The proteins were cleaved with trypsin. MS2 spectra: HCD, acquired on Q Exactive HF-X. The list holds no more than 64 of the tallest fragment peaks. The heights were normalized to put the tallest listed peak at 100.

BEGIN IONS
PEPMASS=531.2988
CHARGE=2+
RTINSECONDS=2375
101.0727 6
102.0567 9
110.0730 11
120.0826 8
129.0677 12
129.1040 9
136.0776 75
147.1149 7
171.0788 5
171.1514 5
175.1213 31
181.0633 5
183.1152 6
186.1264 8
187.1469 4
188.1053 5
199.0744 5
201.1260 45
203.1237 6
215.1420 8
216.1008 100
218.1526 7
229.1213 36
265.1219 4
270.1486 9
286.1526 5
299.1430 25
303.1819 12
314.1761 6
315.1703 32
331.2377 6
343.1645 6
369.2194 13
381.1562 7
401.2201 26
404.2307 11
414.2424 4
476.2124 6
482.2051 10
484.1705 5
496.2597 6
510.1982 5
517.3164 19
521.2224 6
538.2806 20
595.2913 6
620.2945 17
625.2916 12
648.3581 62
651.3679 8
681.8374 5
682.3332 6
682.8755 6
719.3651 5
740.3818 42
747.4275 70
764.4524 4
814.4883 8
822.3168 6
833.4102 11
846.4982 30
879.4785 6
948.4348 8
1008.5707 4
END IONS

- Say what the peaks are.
  175.1213 [y1] | 303.1819 [y2] | 404.2307 [y3] | 517.3164 [y4] | 648.3581 [y5] | 747.4275 [y6] | 846.4982 [y7] | 216.1008 [b2] | 315.1703 [b3] | 414.2424 [b4] | 286.1526 [y2-NH3] | 199.0744 [b2-NH3] | 188.1053 [a2] | 101.0727 [immonium Q]

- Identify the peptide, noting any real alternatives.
  TNVVMLTQR, confident
Another precursor seems to contribute: YYEEQDLIHPER, charge 3, m/z 531.26; its peaks: 401.2201 [y3] | 538.2806 [y4] | 651.3679 [y5] | 764.4524 [y6] | 879.4785 [y7]